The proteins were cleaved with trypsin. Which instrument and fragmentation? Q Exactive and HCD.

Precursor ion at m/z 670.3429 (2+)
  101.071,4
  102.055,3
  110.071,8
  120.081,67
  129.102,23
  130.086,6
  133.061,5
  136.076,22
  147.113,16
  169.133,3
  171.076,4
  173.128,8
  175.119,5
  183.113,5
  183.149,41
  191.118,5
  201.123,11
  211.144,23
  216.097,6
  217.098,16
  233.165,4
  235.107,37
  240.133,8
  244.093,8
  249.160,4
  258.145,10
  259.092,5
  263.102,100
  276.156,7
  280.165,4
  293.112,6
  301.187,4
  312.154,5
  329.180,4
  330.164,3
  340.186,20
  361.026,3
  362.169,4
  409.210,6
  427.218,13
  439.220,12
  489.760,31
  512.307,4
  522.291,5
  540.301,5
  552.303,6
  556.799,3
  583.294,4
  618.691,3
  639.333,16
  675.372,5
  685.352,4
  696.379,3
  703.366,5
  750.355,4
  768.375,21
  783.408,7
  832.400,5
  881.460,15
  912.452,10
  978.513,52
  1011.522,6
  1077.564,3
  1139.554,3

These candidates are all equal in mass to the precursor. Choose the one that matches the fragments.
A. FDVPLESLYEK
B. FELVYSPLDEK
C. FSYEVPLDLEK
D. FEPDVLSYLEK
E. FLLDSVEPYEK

Answer: A (FDVPLESLYEK). In terms of matched b and y ions, the counts are 11 for A, 2 for B, 3 for C, 4 for D and 4 for E.

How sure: 0.99
Ion assignments: 102.055 is immonium E, 120.081 is immonium F, 129.102 is y1-H2O, 130.086 is y1-NH3, 136.076 is immonium Y, 147.113 is y1, 173.128 is SL-CO internal, 183.113 is SL-H2O internal, 183.149 is PL-CO internal, 201.123 is SL internal, 211.144 is PL internal, 235.107 is a2, 258.145 is y2-H2O, 263.102 is b2, 276.156 is y2, 293.112 is YE internal, 312.154 is DVP internal, 330.164 is LES internal, 340.186 is PLE internal, 362.169 is b3, 427.218 is PLES internal, 439.220 is y3, 489.760 is y8^2+, 540.301 is PLESL internal, 552.303 is y4, 639.333 is y5, 703.366 is PLESLY internal, 768.375 is y6, 881.460 is y7, 978.513 is y8